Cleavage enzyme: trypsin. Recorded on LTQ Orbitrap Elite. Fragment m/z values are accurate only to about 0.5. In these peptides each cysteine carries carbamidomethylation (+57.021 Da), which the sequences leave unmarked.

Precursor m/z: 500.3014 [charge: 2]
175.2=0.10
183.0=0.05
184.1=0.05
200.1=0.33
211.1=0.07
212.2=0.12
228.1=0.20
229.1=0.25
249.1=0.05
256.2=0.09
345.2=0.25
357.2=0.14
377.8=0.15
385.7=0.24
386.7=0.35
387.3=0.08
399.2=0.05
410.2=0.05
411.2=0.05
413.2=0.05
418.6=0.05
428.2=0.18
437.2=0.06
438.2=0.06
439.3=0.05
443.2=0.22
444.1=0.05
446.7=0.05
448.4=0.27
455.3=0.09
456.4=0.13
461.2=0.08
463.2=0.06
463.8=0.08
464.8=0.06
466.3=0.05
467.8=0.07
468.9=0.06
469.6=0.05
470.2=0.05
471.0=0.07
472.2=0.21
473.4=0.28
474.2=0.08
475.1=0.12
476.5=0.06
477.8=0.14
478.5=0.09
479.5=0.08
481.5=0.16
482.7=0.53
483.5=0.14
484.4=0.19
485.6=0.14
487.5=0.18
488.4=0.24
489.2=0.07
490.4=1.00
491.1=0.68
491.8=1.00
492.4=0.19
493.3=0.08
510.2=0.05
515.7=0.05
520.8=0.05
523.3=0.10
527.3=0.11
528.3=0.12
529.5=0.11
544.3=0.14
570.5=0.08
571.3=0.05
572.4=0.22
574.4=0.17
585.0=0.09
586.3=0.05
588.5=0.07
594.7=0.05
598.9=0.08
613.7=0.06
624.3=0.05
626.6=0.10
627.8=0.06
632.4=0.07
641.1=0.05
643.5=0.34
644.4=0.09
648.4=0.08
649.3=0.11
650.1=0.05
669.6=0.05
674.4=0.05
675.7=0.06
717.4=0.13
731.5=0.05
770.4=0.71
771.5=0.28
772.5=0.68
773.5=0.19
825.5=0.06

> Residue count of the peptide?
Residues: 9.

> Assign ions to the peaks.
175.2 is y1; 200.1 is a2; 211.1 is b2-NH3; 228.1 is b2; 345.2 is y3; 357.2 is b3; 386.7 is y7++; 410.2 is b4-H2O; 411.2 is b4-NH3; 428.2 is b4; 473.4 is y4; 474.2 is y4 M+1; 491.1 is prec-H2O++; 510.2 is b5-NH3; 527.3 is b5; 572.4 is y5; 643.5 is y6; 644.4 is y6 M+1; 772.5 is y7; 773.5 is y7 M+1; 825.5 is b8

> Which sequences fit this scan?
NIEAVKGLR
Certainty: 99%

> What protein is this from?
Myosin-4 (Myh4, Q5SX39), residues 1837 to 1845 (not unique: other genes encoding it, 1).

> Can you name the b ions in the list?
b2, b3, b4, b5 and b8.

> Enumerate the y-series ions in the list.
y1, y3, y4, y5, y6 and y7.